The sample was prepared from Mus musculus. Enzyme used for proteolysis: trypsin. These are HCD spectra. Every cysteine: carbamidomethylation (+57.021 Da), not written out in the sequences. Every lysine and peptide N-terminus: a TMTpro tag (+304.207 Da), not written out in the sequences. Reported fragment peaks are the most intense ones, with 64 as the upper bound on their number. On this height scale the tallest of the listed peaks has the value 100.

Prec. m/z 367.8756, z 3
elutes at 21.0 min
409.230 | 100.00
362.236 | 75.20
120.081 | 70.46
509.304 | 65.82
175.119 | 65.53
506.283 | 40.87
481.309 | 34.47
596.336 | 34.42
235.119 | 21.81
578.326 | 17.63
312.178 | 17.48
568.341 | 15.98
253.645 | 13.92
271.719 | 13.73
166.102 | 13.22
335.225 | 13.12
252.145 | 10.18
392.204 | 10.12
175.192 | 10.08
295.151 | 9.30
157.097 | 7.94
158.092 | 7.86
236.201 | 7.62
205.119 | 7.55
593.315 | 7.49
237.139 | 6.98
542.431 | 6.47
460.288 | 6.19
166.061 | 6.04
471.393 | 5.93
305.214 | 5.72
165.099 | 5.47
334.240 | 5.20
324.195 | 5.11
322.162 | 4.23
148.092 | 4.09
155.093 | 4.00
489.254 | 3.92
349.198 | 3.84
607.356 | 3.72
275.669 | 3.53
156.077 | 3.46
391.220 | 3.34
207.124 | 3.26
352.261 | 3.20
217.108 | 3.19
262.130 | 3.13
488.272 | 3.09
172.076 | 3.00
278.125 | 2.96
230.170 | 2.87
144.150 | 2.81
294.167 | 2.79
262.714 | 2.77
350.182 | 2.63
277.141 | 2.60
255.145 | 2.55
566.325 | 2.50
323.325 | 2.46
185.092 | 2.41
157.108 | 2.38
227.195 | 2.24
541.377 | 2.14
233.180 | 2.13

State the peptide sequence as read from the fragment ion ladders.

Precursor: m/z 367.8756; charge: 3+; neutral mass: 1100.605 Da.

Reading the y ions from the C-terminus, with water plus a proton (19.018) as the start:
y1 175.119: +156.101 = R
y2 312.178: +137.059 = H
y3 409.230: +97.052 = P
y4 506.283: +97.053 = P
y5 593.315: +87.032 = S
MH+ - last y ion: 508.30 = a mass that would fit F + G, after taking off the terminal +304.21

b series | from N-terminus | start H+ (1.007):
b1 362.236: +361.229 = G with the terminal +304.21
b2 509.304: +147.068 = F
b3 596.336: +87.032 = S

The peptide assignment is GFSPPHR, for which the calculated mass is 1100.605 Da.

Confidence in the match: 99%
Annotation: {"y3": 409.230, "b1": 362.236, "immonium F": 120.081, "b2": 509.304, "y1": 175.119, "y4": 506.283, "a2": 481.309, "b3": 596.336, "internal PH": 235.119, "b3-H2O": 578.326, "y2": 312.178, "a3": 568.341, "y4²⁺": 253.645, "y3-NH3": 392.204, "y2-NH3": 295.151, "internal SP-CO": 157.097, "y1-NH3": 158.092, "y3²⁺": 205.119, "y5": 593.315, "tag ion": 305.214, "a1": 334.240, "y4-NH3": 489.254, "y3-H2O": 391.220, "internal PH-CO": 207.124, "y4-H2O": 488.272, "y2-H2O": 294.167, "internal SP": 185.092, "y1-H2O": 157.108}